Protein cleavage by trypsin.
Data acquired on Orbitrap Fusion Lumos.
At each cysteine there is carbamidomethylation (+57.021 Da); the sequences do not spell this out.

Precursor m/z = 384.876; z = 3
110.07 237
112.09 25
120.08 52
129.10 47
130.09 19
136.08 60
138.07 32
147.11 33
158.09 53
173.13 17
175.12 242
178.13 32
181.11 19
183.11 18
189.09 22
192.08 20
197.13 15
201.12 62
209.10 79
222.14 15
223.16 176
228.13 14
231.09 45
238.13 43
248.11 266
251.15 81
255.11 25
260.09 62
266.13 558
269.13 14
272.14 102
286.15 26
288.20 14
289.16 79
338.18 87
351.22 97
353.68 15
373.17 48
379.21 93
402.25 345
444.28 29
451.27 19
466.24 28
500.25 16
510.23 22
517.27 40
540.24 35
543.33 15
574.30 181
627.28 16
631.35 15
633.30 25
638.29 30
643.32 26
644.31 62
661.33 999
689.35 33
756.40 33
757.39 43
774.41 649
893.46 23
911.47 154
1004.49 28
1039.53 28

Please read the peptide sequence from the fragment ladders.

Since the precursor at m/z 384.876 has charge 3+, its neutral mass is 1151.606 Da.

y ladder as read from the C-terminus, with water plus a proton (19.018) as the base:
y1 175.12: +156.10 = R
y2 289.16: +114.04 = N
y3 402.25: +113.09 = L/I
y4 517.27: +115.02 = D
y5 574.30: +57.03 = G
y6 661.33: +87.03 = S
y7 774.41: +113.08 = L/I
y8 911.47: +137.06 = H
y ion 1039.53: +128.06 = possibly Q, or A + G
From the last y ion to the whole peptide (MH+): 113.08 = L/I

These steps get as far as L<gap 128.06>HLSGDLNR, leaving the gaps open. Read L as L or I.

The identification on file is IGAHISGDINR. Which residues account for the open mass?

128.06 = GA (calculated 128.059)
The whole peptide comes to 1151.605 Da, against 1151.606 measured.

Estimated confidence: 0.99
Matched peaks: y6 (661.33); y7 (774.41); internal GAH (266.13); y3 (402.25); y1 (175.12); y5 (574.30); internal HI-28 (223.16); y8 (911.47); y2-17 (272.14); a4 (351.22); b4 (379.21); internal HIS (338.18); internal HI (251.15); internal AH (209.10); y2 (289.16); y6-17 (644.31); internal SGD (260.09); internal IS (201.12); y1-17 (158.09); internal ISGD (373.17); y7-17 (757.39); y4 (517.27); y7-18 (756.40); y10 (1039.53); y6-18 (643.32); imm. R-17 (112.09); y8-18 (893.46); internal AH-28 (181.11); internal IS-18 (183.11); internal IS-28 (173.13); y4-17 (500.25); internal IN (228.13)